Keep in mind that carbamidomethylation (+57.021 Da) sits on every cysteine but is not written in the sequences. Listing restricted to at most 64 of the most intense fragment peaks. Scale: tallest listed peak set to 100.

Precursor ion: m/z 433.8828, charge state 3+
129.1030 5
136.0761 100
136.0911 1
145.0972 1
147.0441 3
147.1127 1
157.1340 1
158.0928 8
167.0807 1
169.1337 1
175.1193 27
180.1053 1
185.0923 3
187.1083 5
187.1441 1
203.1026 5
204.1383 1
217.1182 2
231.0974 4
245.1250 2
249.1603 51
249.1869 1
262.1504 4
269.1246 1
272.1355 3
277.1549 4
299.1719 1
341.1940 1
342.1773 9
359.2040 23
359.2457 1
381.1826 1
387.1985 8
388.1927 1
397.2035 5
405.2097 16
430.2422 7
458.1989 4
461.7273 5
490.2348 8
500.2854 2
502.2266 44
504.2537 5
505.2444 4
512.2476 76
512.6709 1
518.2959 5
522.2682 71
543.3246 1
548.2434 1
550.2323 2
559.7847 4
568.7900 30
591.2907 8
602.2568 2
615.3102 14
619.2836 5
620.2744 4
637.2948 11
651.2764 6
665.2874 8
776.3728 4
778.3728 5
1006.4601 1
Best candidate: YITERN(+0.98)YPSR (confident)
Modifications: deamidation on N6
Formula: C57H86N16O19
Calculated mass: 1298.6255 Da
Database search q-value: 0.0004
Protein's organism: Homo sapiens
Fragment matches:
129.1030 5 unassigned
136.0761 100 immonium Y
136.0911 1 unassigned
145.0972 1 unassigned
147.0441 3 unassigned
147.1127 1 unassigned
157.1340 1 unassigned
158.0928 8 y1-NH3
167.0807 1 PS-H2O internal
169.1337 1 unassigned
175.1193 27 y1
180.1053 1 y3^2
185.0923 3 PS internal
187.1083 5 unassigned
187.1441 1 unassigned
203.1026 5 TE-CO internal
204.1383 1 unassigned
217.1182 2 unassigned
231.0974 4 TE internal
245.1250 2 y2-NH3
249.1603 51 a2
249.1869 1 unassigned
262.1504 4 y2
269.1246 1 unassigned
272.1355 3 RN(+0.98) internal
277.1549 4 b2
299.1719 1 unassigned
341.1940 1 y3-H2O
342.1773 9 y3-NH3
359.2040 23 y3
359.2457 1 unassigned
381.1826 1 unassigned
387.1985 8 TER internal
388.1927 1 y6-H2O^2
397.2035 5 y6^2
405.2097 16 unassigned
430.2422 7 unassigned
458.1989 4 unassigned
461.7273 5 y7^2
490.2348 8 unassigned
500.2854 2 ITER internal
502.2266 44 TERN(+0.98) internal
504.2537 5 y4-H2O
505.2444 4 y4-NH3
512.2476 76 y8^2
512.6709 1 unassigned
518.2959 5 unassigned
522.2682 71 y4
543.3246 1 unassigned
548.2434 1 unassigned
550.2323 2 unassigned
559.7847 4 y9-H2O^2
568.7900 30 y9^2
591.2907 8 unassigned
602.2568 2 unassigned
615.3102 14 unassigned
619.2836 5 y5-H2O
620.2744 4 y5-NH3
637.2948 11 y5
651.2764 6 unassigned
665.2874 8 unassigned
776.3728 4 y6-NH3
778.3728 5 b6
1006.4601 1 y8-NH3

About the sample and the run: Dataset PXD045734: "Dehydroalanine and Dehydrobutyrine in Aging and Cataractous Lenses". Species sampled: Homo sapiens. For digestion, trypsin was used. Precursors were fragmented using HCD; instrument: Q Exactive.